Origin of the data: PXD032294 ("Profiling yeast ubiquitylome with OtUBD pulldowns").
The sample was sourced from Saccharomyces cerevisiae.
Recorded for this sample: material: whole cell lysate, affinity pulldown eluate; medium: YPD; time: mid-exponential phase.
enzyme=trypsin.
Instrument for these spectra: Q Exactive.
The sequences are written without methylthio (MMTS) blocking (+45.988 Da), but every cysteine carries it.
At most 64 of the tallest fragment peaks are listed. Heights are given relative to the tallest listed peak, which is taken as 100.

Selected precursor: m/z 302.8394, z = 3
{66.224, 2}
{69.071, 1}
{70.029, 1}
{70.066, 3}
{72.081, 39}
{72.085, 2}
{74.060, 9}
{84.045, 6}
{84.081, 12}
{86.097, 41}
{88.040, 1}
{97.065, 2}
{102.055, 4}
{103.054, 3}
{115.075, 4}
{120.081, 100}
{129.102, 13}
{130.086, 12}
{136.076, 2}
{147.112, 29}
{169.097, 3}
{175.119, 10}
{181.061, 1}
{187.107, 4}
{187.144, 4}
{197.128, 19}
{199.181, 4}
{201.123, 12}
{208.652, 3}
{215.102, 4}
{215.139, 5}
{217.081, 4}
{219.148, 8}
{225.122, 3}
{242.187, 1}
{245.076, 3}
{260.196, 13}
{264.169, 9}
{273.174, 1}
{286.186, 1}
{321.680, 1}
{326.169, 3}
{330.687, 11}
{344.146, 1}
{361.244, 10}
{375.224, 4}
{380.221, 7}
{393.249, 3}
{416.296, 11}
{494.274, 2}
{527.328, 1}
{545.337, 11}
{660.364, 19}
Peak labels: 175.119 y1 +R, 416.296 y3 +IK, 208.652 y3²⁺, 545.337 y4 +E, 273.174 y4²⁺, 660.364 y5 +D, 330.687 y5²⁺, 380.221 y6²⁺ +V, 286.186 y2-NH3, 527.328 y4-H2O, 264.169 y4-H2O²⁺, 321.680 y5-H2O²⁺, 219.148 a2, 187.107 int(VD-CO), 215.102 int(VD), 217.081 int(DE-CO), 242.187 int(IK), 245.076 int(DE), 344.146 int(VDE), 72.081 imm V, 84.045 imm E-H2O, 84.081 imm K-NH3, 86.097 imm L/I, 88.040 imm D, 102.055 imm E, 120.081 imm F
Match: FVDEIKR (high)
Modified residues: none; Molecular formula: C41H67N11O12; Precursor mass error: -0.8 ppm; Bonds covered: 5 of 6; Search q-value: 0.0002; Organism: Saccharomyces cerevisiae; Precursor neutral mass: 905.496 Da; Residues whose order the peaks leave open: I5-K6